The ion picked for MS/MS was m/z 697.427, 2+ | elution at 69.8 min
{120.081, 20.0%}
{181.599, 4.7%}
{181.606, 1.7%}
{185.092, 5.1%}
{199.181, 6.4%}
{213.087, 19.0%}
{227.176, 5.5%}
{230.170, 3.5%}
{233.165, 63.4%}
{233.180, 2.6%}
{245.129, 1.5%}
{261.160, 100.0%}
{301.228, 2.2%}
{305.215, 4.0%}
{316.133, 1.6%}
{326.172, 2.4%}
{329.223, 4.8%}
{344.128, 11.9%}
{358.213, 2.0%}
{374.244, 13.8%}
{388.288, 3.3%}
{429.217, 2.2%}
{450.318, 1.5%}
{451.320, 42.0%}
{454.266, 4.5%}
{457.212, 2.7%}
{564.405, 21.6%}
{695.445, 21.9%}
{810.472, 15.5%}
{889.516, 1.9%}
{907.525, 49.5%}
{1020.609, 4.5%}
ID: FLILPDMLK(tmtpro) (0.99)
Modifications: a TMTpro tag on K9
Chemical formula: C61[13C]7H113N11[15N]2O15S
Monoisotopic mass: 1392.8375 Da
Share of listed intensity explained: 93%
Measured neutral mass: 1392.839 Da
Stretches of unproven order: F1-L2
Assignments:
- y1, 451.320
- y2, 564.405
- y3, 695.445
- y4, 810.472
- y5, 907.525
- y5^2+, 454.266
- y6, 1020.609
- b2, 261.160
- b3, 374.244
- y5-H2O, 889.516
- a2, 233.165
- internal PD-CO, 185.092
- internal LI-CO, 199.181
- internal PD, 213.087
- internal LI, 227.176
- internal LPD, 326.172
- internal PDM, 344.128
- internal LPDM, 457.212
- imm. F, 120.081
- tag ion, 305.215

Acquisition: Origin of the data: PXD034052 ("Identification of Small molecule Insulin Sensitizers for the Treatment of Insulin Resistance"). Source organism: Mus musculus. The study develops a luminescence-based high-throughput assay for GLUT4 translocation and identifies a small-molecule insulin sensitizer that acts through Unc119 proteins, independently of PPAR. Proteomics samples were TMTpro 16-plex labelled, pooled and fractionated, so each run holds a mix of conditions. Experimental condition: multiplex: pooled TMTpro-16plex channels of mixed experimental conditions. The proteins were cleaved with trypsin. Fragmentation by HCD; spectra measured on Orbitrap Eclipse.